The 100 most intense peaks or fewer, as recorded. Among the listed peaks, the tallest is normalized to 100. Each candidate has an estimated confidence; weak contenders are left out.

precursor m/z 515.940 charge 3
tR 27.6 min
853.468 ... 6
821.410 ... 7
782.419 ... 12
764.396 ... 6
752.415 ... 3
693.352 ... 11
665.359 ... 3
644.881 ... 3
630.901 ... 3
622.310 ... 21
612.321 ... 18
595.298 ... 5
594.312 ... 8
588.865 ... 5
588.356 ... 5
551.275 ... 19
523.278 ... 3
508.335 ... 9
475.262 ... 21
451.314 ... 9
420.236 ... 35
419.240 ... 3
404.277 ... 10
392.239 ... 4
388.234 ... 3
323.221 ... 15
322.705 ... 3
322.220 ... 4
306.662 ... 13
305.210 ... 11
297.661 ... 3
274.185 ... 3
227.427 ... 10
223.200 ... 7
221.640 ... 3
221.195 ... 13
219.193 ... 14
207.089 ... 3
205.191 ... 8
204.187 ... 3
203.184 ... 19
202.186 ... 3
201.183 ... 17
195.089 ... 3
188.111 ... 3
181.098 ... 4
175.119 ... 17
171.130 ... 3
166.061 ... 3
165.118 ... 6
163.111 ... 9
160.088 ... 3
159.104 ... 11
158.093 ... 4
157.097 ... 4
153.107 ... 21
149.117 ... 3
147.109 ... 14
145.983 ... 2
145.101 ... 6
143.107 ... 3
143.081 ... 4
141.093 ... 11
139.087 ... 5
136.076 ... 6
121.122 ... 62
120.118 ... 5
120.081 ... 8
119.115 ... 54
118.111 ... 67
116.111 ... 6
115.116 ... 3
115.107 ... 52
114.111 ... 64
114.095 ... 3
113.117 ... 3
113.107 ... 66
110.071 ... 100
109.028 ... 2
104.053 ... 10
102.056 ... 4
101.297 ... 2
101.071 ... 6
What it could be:
1) [+304.2054]-DMAAAGLHSNVR | high
PTMs: an iTRAQ 8-plex tag on the N-terminus | Chemical formula: C57[13C]7H108N21[15N]O20S | Calculated mass: 1544.8036 Da | Matched intensity: 70% | Bond coverage: 11 of 11 | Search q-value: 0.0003 | Measured neutral mass: 1544.798 Da | Order taken from the database: none
Fragment matches: 104.053 -> imm M | 110.071 -> imm H | 113.107 -> reporter | 113.117 -> reporter | 114.111 -> reporter | 115.107 -> reporter | 115.116 -> reporter | 116.111 -> reporter | 118.111 -> reporter | 119.115 -> reporter | 120.118 -> reporter | 121.122 -> reporter | 143.081 -> internal AA | 158.093 -> y1-NH3 | 175.119 -> y1 | 274.185 -> y2 | 297.661 -> y5-H2O 2+ | 305.210 -> cleaved tag | 306.662 -> y5 2+ | 388.234 -> y3 | 392.239 -> a1 | 420.236 -> b1 | 475.262 -> y4 | 523.278 -> a2 | 551.275 -> b2 | 594.312 -> a3 | 595.298 -> y5-NH3 | 612.321 -> y5 | 622.310 -> b3 | 665.359 -> a4 | 693.352 -> b4 | 764.396 -> b5 | 782.419 -> y7 | 821.410 -> b6 | 853.468 -> y8

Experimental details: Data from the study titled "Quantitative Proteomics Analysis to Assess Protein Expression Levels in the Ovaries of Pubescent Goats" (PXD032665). The specimen is from Capra hircus. Experimental condition: strain: Anhui white goat; material: ovary; itraq mix: prepubertal and pubertal ovaries. Proteolysis: trypsin. Instrument: Q Exactive HF.